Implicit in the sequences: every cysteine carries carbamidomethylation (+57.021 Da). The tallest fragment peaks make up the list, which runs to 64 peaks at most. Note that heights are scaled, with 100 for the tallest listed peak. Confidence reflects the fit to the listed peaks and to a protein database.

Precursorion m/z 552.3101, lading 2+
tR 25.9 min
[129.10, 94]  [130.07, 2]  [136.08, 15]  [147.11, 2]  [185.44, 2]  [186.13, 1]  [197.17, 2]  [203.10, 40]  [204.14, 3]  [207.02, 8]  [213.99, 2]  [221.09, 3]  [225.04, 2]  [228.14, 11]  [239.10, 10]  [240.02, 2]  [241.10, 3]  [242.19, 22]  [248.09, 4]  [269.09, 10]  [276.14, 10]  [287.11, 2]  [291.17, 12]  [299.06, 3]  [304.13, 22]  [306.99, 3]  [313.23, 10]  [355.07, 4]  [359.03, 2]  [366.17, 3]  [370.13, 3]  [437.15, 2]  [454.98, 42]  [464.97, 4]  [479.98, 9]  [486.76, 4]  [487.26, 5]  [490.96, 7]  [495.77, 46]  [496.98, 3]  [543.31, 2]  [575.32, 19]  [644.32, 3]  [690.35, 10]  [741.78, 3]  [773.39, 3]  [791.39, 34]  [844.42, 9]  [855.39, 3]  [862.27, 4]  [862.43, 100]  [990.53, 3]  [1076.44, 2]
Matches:
1. IKATDGGGLSGK	confident
Theoretical neutral mass: 1102.5982 Da
Precursor error: +6.7 ppm
Explained intensity: 61%
Backbone bonds with an ion: 8 of 11
Taxon: Homo sapiens
What each peak is:
129.10	y1-H2O
147.11	y1
186.13	y2-H2O
204.14	y2
228.14	internal-GGL
242.19	b2
291.17	y3
313.23	b3
486.76	y11-H2O++
495.77	y11++
543.31	precursor-H2O++
575.32	y7
690.35	y8
773.39	y9-H2O
791.39	y9
844.42	y10-H2O
862.43	y10
990.53	y11

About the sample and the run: organism=Homo sapiens. Digestion enzyme: trypsin. Fragmentation mode: HCD.